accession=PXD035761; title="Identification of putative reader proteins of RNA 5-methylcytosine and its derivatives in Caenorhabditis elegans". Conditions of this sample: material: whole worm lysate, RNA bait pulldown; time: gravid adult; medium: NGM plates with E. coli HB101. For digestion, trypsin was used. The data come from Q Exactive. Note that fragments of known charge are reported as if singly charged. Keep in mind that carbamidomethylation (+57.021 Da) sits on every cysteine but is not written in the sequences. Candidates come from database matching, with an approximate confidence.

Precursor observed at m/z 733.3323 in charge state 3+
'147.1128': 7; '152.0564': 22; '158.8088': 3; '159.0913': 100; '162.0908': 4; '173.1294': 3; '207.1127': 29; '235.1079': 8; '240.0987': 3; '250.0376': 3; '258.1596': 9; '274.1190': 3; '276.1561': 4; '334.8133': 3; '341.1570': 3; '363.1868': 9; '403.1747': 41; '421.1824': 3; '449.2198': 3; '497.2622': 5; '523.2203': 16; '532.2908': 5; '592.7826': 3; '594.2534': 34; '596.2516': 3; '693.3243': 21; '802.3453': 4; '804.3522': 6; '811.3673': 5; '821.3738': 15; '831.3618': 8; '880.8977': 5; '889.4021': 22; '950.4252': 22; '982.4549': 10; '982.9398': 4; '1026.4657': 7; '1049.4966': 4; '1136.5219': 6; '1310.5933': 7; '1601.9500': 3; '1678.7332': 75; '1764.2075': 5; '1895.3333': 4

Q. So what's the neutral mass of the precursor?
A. 2196.975 Da, from (m/z − 1.00728) × 3.

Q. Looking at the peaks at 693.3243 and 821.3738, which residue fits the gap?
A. They sit 128.0495 apart, and that matches glutamine (Q) (residue mass 128.0586).

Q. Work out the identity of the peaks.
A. 159.0913 [W immonium] | 1678.7332 [y16] | 403.1747 [b3-H2O] | 594.2534 [y5] | 207.1127 [a2] | 950.4252 [y8] | 889.4021 [y17++] | 693.3243 [y6] | 523.2203 [y4] | 821.3738 [y7] | 982.4549 [y18++] | 363.1868 [y3] | 831.3618 [y16-NH3++] | 235.1079 [b2] | 147.1128 [y1] | 1310.5933 [y12] | 1136.5219 [y10] | 804.3522 [y7-NH3] | 811.3673 [y15++] | 880.8977 [y17-NH3++] | 1049.4966 [y9] | 276.1561 [y2] | 802.3453 [y15-H2O++] | 274.1190 [int SW] | 421.1824 [b3]

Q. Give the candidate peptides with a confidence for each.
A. FSWVGSSHSSSVEQVACSEK
Certainty: 99%

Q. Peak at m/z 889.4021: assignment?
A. Identity of m/z 889.4021: y17++ - the last 17 residues (VGSSHSSSVEQVACSEK), charge 2+.